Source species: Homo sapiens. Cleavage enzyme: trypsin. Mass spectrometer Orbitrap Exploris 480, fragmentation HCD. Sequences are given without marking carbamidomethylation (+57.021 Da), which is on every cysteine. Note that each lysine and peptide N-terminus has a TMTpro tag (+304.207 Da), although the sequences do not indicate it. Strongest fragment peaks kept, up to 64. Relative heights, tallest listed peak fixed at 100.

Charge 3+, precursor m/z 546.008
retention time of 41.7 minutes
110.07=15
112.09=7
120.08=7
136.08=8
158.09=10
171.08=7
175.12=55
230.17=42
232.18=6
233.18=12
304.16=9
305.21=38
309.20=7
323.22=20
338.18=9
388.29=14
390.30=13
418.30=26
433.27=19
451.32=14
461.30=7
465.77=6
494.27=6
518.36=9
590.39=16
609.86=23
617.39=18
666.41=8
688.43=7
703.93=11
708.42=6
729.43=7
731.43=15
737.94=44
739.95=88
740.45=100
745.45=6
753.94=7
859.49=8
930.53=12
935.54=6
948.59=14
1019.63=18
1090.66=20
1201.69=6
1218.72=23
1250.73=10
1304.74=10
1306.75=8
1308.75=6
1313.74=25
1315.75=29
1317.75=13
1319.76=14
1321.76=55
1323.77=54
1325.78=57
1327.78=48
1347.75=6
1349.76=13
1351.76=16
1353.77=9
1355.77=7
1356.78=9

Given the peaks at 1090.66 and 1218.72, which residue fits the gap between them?
The residue matching the gap of 128.06 is glutamine (Q), residue mass 128.06.

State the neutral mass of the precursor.
It comes to 1635.002 Da, via (m/z − 1.00728) × 3.

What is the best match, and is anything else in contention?
LQAAGNAVKR
Reliability: 99%

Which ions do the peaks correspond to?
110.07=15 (?)
112.09=7 (imm R-NH3)
120.08=7 (?)
136.08=8 (?)
158.09=10 (y1-NH3)
171.08=7 (?)
175.12=55 (y1)
230.17=42 (?)
232.18=6 (?)
233.18=12 (?)
304.16=9 (?)
305.21=38 (cleaved tag)
309.20=7 (?)
323.22=20 (?)
338.18=9 (?)
388.29=14 (?)
390.30=13 (a1)
418.30=26 (b1)
433.27=19 (?)
451.32=14 (?)
461.30=7 (?)
465.77=6 (?)
494.27=6 (?)
518.36=9 (a2)
590.39=16 (y2-NH3)
609.86=23 (y9++)
617.39=18 (b3)
666.41=8 (?)
688.43=7 (b4)
703.93=11 (?)
708.42=6 (?)
729.43=7 (?)
731.43=15 (?)
737.94=44 (?)
739.95=88 (?)
740.45=100 (?)
745.45=6 (b5)
753.94=7 (?)
859.49=8 (b6)
930.53=12 (b7)
935.54=6 (?)
948.59=14 (y6)
1019.63=18 (y7)
1090.66=20 (y8)
1201.69=6 (y9-NH3)
1218.72=23 (y9)
1250.73=10 (?)
1304.74=10 (?)
1306.75=8 (?)
1308.75=6 (?)
1313.74=25 (?)
1315.75=29 (?)
1317.75=13 (?)
1319.76=14 (?)
1321.76=55 (?)
1323.77=54 (?)
1325.78=57 (?)
1327.78=48 (?)
1347.75=6 (?)
1349.76=13 (?)
1351.76=16 (?)
1353.77=9 (?)
1355.77=7 (?)
1356.78=9 (?)

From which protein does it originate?
Talin-1 (TLN1, Q9Y490), residues 2456 to 2465; it is shared, with other genes numbering 1.

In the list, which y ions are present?
y1, y6, y7, y8 and y9.